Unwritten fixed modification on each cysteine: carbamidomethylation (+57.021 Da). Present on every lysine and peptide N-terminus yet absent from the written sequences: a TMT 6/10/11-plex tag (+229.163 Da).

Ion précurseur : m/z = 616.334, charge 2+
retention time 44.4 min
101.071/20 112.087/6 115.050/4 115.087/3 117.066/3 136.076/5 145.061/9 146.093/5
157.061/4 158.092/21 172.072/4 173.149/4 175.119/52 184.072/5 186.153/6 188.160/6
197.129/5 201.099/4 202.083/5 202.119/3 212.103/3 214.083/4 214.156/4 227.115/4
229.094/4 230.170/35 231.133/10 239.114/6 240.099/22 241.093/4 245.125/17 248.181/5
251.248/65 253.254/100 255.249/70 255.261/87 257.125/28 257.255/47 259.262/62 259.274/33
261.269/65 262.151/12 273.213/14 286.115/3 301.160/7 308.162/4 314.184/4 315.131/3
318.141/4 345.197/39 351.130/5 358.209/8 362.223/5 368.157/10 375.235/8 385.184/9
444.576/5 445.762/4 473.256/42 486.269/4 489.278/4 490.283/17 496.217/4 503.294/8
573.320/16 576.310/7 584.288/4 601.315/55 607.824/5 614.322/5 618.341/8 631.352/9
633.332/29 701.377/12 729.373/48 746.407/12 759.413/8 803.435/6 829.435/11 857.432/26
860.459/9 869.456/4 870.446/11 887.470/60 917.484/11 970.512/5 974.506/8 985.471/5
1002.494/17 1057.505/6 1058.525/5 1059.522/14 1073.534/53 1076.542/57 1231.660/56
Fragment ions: 175.119 is y1 | 262.151 is y2 | 375.235 is y3 | 503.294 is y4 | 631.352 is y5 | 759.413 is y6 | 887.470 is y7 | 345.197 is b1 | 473.256 is b2 | 601.315 is b3 | 729.373 is b4 | 857.432 is b5 | 970.512 is b6 | 158.092 is y1-NH3 | 245.125 is y2-NH3 | 358.209 is y3-NH3 | 486.269 is y4-NH3 | 614.322 is y5-NH3 | 869.456 is y7-H2O | 870.446 is y7-NH3 | 584.288 is b3-NH3 | 573.320 is a3 | 701.377 is a4 | 829.435 is a5 | 607.824 is precursor-NH3²⁺ | 1231.660 is precursor | 385.184 is int(QQQ) | 101.071 is imm(Q) | 112.087 is imm(R-NH3) | 230.170 is tag ion
Rank 1: DQQQQLSR
Est. probability: 0.99
Mods: only the fixed ones
Calculated monoisotopic mass: 1230.6520 Da
Matched intensity: 37%
Bond coverage: 7 of 7
From protein: Golgi apparatus protein 1 (MGAL_10B091160, A0A8B6HK72)
Protein positions: 607-614
Precursor neutral mass: 1230.653 Da
Residues whose order the peaks leave open: none

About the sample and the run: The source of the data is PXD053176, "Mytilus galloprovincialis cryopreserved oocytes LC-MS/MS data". The analysed material came from Mytilus galloprovincialis. enzyme=trypsin. Which instrument? LTQ Orbitrap Elite.